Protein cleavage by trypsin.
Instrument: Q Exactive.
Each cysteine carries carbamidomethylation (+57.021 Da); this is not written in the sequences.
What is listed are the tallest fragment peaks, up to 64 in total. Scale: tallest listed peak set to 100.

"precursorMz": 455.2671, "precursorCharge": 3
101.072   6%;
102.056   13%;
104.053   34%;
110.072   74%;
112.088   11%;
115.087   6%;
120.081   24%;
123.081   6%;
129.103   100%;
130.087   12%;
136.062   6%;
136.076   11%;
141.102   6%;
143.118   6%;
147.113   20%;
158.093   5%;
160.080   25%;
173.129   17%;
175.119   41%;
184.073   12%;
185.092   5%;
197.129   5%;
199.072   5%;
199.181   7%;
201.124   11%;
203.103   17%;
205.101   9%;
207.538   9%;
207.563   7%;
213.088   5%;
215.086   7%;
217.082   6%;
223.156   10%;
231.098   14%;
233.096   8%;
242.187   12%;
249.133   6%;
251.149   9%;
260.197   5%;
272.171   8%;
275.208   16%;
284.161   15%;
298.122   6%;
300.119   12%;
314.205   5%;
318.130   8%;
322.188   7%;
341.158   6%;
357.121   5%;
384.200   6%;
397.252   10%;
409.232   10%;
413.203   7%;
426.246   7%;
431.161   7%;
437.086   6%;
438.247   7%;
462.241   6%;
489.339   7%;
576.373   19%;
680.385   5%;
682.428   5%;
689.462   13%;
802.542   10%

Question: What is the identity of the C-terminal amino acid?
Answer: Lysine (K).

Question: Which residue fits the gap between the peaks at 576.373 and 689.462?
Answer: The difference is 113.089, which corresponds to leucine or isoleucine (L/I), residue mass 113.084.

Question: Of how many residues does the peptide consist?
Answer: It has 12 residues.

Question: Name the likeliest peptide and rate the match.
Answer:
1) MTESILLSTLKK (confidence 99%)

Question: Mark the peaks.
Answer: 147.113 [y1], 275.208 [y2], 489.339 [y4], 576.373 [y5], 689.462 [y6], 802.542 [y7], 233.096 [b2], 129.103 [y1-H2O], 130.087 [y1-NH3], 215.086 [b2-H2O], 431.161 [b4-H2O], 205.101 [a2], 300.119 [int. TES-H2O], 318.130 [int. TES], 102.056 [imm. E], 104.053 [imm. M]

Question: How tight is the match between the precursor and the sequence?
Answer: The calculated m/z comes out at 455.2670, for an error of +0.2 ppm.